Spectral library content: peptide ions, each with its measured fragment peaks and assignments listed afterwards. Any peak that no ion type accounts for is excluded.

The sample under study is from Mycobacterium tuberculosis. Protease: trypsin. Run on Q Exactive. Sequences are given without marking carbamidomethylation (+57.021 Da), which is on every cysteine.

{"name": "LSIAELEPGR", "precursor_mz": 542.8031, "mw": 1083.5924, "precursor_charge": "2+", "mz": [175.1181, 201.1230, 771.4017, 329.1903, 173.1276, 571.3226, 700.3553], "intensity": [1000, 573, 548, 457, 305, 249, 212], "label": ["y1", "b2", "y7", "y3", "a2", "y5", "y6"]}
ID confidence: almost certain, 99%

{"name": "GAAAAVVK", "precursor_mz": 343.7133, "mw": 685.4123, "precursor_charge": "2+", "mz": [101.0717, 129.0654, 246.1789, 558.3666, 129.1024, 147.1130, 214.1190, 242.1486, 200.1039, 487.3260, 416.2875], "intensity": [1000, 942, 706, 601, 440, 411, 401, 363, 338, 323, 258], "label": ["a2", "b2", "y2", "y6", "y1-18", "y1", "int AAA", "int AAV", "b3", "y5", "y4"]}
ID confidence: almost certain, 99%

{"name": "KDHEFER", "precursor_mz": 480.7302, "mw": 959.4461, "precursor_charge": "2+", "mz": [175.1183, 832.3649, 717.3328, 580.2670, 451.2253], "intensity": [1000, 695, 386, 307, 304], "label": ["y1", "y6", "y5", "y4", "y3"]}
ID confidence: almost certain, 99%

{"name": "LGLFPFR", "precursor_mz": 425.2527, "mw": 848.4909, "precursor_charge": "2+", "mz": [419.2398, 736.4122, 566.2982], "intensity": [1000, 996, 555], "label": ["y3", "y6", "y4"]}
ID confidence: almost certain, 99%